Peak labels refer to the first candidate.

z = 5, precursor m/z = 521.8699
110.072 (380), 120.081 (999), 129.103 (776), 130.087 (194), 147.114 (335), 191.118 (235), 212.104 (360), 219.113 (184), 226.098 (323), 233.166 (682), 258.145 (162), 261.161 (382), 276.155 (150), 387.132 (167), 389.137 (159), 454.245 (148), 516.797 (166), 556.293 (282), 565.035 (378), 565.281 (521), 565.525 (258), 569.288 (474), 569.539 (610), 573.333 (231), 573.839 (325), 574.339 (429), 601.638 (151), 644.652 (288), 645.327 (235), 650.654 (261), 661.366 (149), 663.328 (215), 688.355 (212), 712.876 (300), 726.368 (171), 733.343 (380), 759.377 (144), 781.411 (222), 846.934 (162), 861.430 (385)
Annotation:
y1 147.114
y2 276.155
y7 733.343
y8 861.430
y10^2 556.293
y12^2 663.328
y13^2 712.876
y14^2 781.411
y15^2 846.934
y17^3 650.654
y18^3 688.355
y19^3 726.368
b2 261.161
y1-H2O 129.103
y1-NH3 130.087
y2-H2O 258.145
a2 233.166
FA-CO internal 191.118
PN internal 212.104
FA internal 219.113
imm(H) 110.072
imm(F) 120.081
Rank 1: IFAPNIEQMHVVDHLKGSPSEEK (confident, 99%)
PTMs: none; Calculated monoisotopic mass: 2604.3006 Da; Mass error: +4.8 ppm; Matched intensity: 59%; Cleavages seen: 13 of 22; Taxon: Pogona vitticeps; Observed mass: 2604.313 Da

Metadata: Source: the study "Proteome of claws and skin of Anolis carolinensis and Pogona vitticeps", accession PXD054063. Species listed for the study: Anolis carolinensis and Pogona vitticeps. The sample: material: back skin. Protein digestion was performed with trypsin. Mass spectrometer: Orbitrap Exploris 480. Fragmentation method: HCD.